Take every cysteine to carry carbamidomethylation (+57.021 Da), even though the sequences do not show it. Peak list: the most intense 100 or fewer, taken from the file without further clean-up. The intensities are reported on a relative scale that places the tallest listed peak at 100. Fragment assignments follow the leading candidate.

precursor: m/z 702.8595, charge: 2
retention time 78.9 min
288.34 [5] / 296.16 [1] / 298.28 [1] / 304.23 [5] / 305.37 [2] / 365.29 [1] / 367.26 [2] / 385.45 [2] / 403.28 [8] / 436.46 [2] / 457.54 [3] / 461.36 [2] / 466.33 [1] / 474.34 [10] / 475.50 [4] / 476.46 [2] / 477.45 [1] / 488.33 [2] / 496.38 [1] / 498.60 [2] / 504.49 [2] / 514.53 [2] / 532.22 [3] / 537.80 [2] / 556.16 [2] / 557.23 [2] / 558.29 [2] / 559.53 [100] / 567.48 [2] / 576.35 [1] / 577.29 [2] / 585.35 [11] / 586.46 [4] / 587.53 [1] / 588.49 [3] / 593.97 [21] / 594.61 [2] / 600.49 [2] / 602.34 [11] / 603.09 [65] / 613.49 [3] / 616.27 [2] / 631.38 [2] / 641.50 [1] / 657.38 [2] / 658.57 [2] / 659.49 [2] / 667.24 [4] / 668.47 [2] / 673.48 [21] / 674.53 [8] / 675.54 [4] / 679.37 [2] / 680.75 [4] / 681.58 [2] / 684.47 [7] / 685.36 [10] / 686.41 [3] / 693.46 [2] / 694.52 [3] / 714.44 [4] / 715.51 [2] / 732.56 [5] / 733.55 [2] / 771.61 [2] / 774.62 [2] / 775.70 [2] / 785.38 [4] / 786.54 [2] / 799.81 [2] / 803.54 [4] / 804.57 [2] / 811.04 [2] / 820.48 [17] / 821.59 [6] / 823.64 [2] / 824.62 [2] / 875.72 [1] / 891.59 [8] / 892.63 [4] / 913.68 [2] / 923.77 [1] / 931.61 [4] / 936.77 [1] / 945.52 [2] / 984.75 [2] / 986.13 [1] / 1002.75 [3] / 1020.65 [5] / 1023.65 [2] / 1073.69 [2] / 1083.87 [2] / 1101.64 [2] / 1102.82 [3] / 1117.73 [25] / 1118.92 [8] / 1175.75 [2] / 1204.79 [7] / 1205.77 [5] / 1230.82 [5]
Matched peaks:
y2 +ER	304.23
y3 +V	403.28
y4 +A	474.34
y5 +Q	602.34
y6 +A	673.48
y7 +F	820.48
y8 +A	891.59
y9 +E	1020.65
y10 +P	1117.73
y10²⁺	559.53
y11 +S	1204.79
y11²⁺	603.09
b3 +SLS	288.34
b5 +PE	514.53
b6 +A	585.35
b7 +F	732.56
b9 +AQ	931.61
b12 +AVE	1230.82
y11-H2O²⁺	593.97
b7-H2O	714.44
b9-H2O	913.68
y4+i	475.50
b6+i	586.46
y6+i	674.53
b7-H2O+i	715.51
b7+i	733.55
y7+i	821.59
y8+i	892.63
y10+i	1118.92
y11+i	1205.77
Peptide call: SLSPEAFAQAVER
Confidence in the match: almost certain, 99%
Lower-ranked matches: n/a
Molecular formula: C61H97N17O21; Precursor mass error: -0.0 ppm; Intensity explained: 71%; Bonds covered: 11 of 12; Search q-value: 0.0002; Protein match: Protein arginine N-methyltransferase domain-containing protein (MXAN_4412, Q1D440); Protein's organism: Myxococcus xanthus; Stretches of unproven order: S1-L2

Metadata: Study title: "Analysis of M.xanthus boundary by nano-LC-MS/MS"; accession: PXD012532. The sample material stems from Myxococcus xanthus DK 1622. Proteomics of Myxococcus xanthus colony boundaries formed between wild-type DK1622 and the incompatible immunity mutant ΔMXAN_0049 on agar plates. Cells from the boundary zone are compared with cells from non-boundary interaction zones (DK1622 against DK1622 and ΔMXAN_0049 against ΔMXAN_0049), with three biological replicates each. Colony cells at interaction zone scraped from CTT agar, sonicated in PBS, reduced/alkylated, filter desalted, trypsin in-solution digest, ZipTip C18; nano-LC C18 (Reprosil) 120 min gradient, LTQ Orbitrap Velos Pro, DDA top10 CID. Peptides were produced with trypsin as the protease. MS instrument: LTQ Orbitrap Velos | fragmentation: CID. Fragment masses are of low resolution, good to about 0.5 m/z.